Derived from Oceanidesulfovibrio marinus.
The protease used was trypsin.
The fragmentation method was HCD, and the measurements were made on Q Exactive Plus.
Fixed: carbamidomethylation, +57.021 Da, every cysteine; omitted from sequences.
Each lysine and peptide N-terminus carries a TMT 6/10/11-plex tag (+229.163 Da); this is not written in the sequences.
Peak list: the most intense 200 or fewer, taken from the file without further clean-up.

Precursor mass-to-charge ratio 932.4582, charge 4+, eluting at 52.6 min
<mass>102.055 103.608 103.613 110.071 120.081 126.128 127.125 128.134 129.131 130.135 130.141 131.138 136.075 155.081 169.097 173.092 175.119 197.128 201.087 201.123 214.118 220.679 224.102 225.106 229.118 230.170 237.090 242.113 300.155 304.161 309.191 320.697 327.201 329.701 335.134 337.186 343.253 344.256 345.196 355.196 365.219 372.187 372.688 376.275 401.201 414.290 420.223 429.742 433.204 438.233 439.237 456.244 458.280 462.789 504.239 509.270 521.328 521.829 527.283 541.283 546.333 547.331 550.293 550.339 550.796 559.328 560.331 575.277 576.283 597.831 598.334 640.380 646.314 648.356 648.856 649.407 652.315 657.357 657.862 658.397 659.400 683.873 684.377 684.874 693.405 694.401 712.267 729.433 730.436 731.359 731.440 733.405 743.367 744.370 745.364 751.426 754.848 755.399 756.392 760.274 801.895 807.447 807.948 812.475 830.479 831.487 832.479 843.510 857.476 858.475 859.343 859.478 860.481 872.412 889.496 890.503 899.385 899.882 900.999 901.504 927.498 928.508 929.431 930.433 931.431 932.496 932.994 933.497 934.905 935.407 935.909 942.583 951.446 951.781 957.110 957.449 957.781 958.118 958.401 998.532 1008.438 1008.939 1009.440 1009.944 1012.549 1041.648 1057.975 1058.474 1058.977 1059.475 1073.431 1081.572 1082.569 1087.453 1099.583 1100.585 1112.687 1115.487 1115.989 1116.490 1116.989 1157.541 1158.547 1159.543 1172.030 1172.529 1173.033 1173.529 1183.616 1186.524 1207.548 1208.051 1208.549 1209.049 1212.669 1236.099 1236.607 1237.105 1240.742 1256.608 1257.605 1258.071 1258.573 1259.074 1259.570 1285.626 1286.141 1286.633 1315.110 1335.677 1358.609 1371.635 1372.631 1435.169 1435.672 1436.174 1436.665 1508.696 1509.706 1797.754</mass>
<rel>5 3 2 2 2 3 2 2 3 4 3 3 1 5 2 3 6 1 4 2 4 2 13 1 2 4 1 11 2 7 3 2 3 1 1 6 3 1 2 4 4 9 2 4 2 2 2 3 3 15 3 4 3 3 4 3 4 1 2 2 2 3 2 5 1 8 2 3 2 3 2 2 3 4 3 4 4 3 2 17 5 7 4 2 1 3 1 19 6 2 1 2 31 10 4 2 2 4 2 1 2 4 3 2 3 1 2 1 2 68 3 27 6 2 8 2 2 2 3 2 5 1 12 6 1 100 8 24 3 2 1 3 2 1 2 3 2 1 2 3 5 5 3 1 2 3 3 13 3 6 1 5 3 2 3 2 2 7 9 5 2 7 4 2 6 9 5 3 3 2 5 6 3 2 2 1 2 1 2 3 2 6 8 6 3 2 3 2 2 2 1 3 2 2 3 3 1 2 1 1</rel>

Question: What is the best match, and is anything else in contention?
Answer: DLTVAEPGSLTALDVFACEHDVVEGEPAAAEER - almost certain

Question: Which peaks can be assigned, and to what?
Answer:
* 175.119 = y1
* 304.161 = y2
* 433.204 = y3
* 504.239 = y4
* 575.277 = y5
* 646.314 = y6
* 743.367 = y7
* 372.187 = y7^2
* 872.412 = y8
* 929.431 = y9
* 1058.474 = y10
* 1157.541 = y11
* 1256.608 = y12
* 1371.635 = y13
* 1508.696 = y14
* 754.848 = y14^2
* 1797.754 = y16
* 899.385 = y16^2
* 934.905 = y17^2
* 1008.438 = y18^2
* 1057.975 = y19^2
* 1115.487 = y20^2
* 1172.030 = y21^2
* 1207.548 = y22^2
* 1258.071 = y23^2
* 1435.169 = y27^2
* 957.110 = y27^3
* 345.196 = b1
* 458.280 = b2
* 559.328 = b3
* 658.397 = b4
* 729.433 = b5
* 858.475 = b6
* 1012.549 = b8
* 1099.583 = b9
* 1212.669 = b10
* 1236.099 = b21^2
* 1285.626 = b22^2
* 640.380 = b4-H2O
* 1081.572 = b9-H2O
* 830.479 = a6
* 155.081 = int(PG)
* 169.097 = int(PA)
* 173.092 = int(TA)
* 201.087 = int(AE)
* 201.123 = int(TV)
* 214.118 = int(AAA)
* 224.102 = int(PGS-H2O)
* 229.118 = int(LD)
* 242.113 = int(PGS)
* 300.155 = int(VAE)
* 355.196 = int(PGSL)
* 401.201 = int(TVAE)
* 456.244 = int(PGSLT)
* 527.283 = int(PGSLTA)
* 102.055 = E immonium
* 110.071 = H immonium
* 120.081 = F immonium
* 230.170 = tag ion
* 126.128 = reporter ion
* 127.125 = reporter ion
* 128.134 = reporter ion
* 129.131 = reporter ion
* 130.135 = reporter ion
* 130.141 = reporter ion
* 131.138 = reporter ion
* 225.106 = int(PGS-H2O) 13C
* 372.688 = y7^2 13C
* 560.331 = b3 13C
* 576.283 = y5 13C
* 659.400 = b4 13C
* 730.436 = b5 13C
* 731.440 = b5 13C2
* 744.370 = y7 13C
* 831.487 = a6 13C
* 859.478 = b6 13C
* 860.481 = b6 13C2
* 899.882 = y16^2 13C
* 930.433 = y9 13C
* 931.431 = y9 13C2
* 935.407 = y17^2 13C
* 935.909 = y17^2 13C2
* 957.449 = y27^3 13C
* 957.781 = y27^3 13C2
* 958.118 = y27^3 13C3
* 1008.939 = y18^2 13C
* 1009.440 = y18^2 13C2
* 1009.944 = y18^2 13C3
* 1059.475 = y10 13C
* 1082.569 = b9-H2O 13C
* 1100.585 = b9 13C
* 1115.989 = y20^2 13C
* 1116.490 = y20^2 13C2
* 1116.989 = y20^2 13C3
* 1158.547 = y11 13C
* 1159.543 = y11 13C2
* 1172.529 = y21^2 13C
* 1173.033 = y21^2 13C2
* 1173.529 = y21^2 13C3
* 1208.051 = y22^2 13C
* 1208.549 = y22^2 13C2
* 1209.049 = y22^2 13C3
* 1236.607 = b21^2 13C
* 1237.105 = b21^2 13C2
* 1257.605 = y12 13C
* 1258.573 = y23^2 13C
* 1259.074 = y23^2 13C2
* 1259.570 = y23^2 13C3
* 1372.631 = y13 13C
* 1435.672 = y27^2 13C
* 1436.174 = y27^2 13C2
* 1436.665 = y27^2 13C3
* 1509.706 = y14 13C

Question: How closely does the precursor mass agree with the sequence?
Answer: The expected m/z is 932.4556, making the error +2.8 ppm.

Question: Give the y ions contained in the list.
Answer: y1, y2, y3, y4, y5, y6, y7, y8, y9, y10, y11, y12, y13, y14, y16, y17, y18, y19, y20, y21, y22, y23 and y27.

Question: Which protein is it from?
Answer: ATP-binding protein (E8L03_10125, A0ABX6NF95), residues 58 to 90; number of other genes with the same peptide: 1.

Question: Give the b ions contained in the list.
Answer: b1, b2, b3, b4, b5, b6, b8, b9, b10, b21 and b22.